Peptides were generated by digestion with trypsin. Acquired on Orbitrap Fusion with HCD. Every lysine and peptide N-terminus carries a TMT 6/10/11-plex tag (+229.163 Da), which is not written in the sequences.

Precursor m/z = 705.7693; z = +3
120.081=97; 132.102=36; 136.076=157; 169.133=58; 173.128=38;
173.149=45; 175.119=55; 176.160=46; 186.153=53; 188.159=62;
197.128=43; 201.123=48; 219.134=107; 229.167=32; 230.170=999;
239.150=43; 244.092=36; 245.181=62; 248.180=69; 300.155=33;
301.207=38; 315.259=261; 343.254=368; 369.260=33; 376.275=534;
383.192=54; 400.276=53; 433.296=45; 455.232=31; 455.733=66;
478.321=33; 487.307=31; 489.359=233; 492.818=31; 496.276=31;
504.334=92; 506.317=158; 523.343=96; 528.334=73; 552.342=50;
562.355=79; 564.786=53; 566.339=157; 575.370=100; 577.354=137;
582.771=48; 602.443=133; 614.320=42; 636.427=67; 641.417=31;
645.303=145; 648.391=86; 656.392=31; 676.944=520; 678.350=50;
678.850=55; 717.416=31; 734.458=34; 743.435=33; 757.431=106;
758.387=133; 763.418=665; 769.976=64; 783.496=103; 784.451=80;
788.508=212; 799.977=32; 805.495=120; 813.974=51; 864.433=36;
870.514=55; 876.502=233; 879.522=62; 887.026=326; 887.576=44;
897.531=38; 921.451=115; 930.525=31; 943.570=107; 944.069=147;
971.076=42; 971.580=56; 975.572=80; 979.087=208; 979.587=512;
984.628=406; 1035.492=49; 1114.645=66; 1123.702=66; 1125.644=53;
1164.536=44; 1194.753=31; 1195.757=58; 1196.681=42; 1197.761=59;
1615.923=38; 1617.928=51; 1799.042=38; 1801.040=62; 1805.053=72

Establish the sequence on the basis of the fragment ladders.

Converting the precursor at m/z 705.7693 (3+) to neutral mass gives 2114.286 Da.

The y ions, taken from the C-terminus, build up from water plus a proton (19.018):
y1 376.275: +357.257 = K(+229.16)
y2 489.359: +113.084 = L/I
y3 602.443: +113.084 = L/I
y 788.508: +186.065 = a gap consistent with W, or A + D, or E + G
y 887.576: +99.068 = V
y 984.628: +97.052 = P
Gap between the last y ion and the whole peptide (MH+): 1130.67 = residues left unassigned

The b ladder begins at 1.007 (a proton) and is read from the N-terminus:
b1 343.254: +342.247 = L/I with the terminal +229.16
b2 506.317: +163.063 = Y
b3 577.354: +71.037 = A
b4 648.391: +71.037 = A
b5 763.418: +115.027 = D
b6 876.502: +113.084 = L/I
b7 975.572: +99.070 = V

Across the two ladders, b 975.572 to the complement of y 984.628: 156.10 = R

So far the sequence reads LYAADLVRPV<186.065>LLK, with masses in place of the unread parts. I and L are not distinguished.

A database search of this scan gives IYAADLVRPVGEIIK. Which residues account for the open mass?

186.065 Da is GE, whose residues add up to 186.064.
Calculated mass 2114.287 Da; observed 2114.286 Da.

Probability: 99%
Peaks accounted for:
376.275 → y(1) +K
489.359 → y(2) +I
245.181 → y(2) 2+
602.443 → y(3) +I
788.508 → y(5) +GE
887.576 → y(6) +V
984.628 → y(7) +P
492.818 → y(7) 2+
676.944 → y(10) 2+ +LVR
734.458 → y(11) 2+ +D
769.976 → y(12) 2+ +A
805.495 → y(13) 2+ +A
887.026 → y(14) 2+ +Y
343.254 → b(1) +I
506.317 → b(2) +Y
577.354 → b(3) +A
648.391 → b(4) +A
763.418 → b(5) +D
876.502 → b(6) +L
975.572 → b(7) +V
566.339 → b(8) 2+ +R
757.431 → b(12) 2+
813.974 → b(13) 2+ +I
870.514 → b(14) 2+ +I
1123.702 → y(8)-NH3
562.355 → y(8)-NH3 2+
1114.645 → b(8)-NH3
315.259 → a(1)
478.321 → a(2)
169.133 → internal-PV-CO
197.128 → internal-PV
300.155 → internal-ADL
369.260 → internal-LVR
383.192 → internal-PVGE
496.276 → internal-PVGEI
136.076 → immonium Y
230.170 → whole tag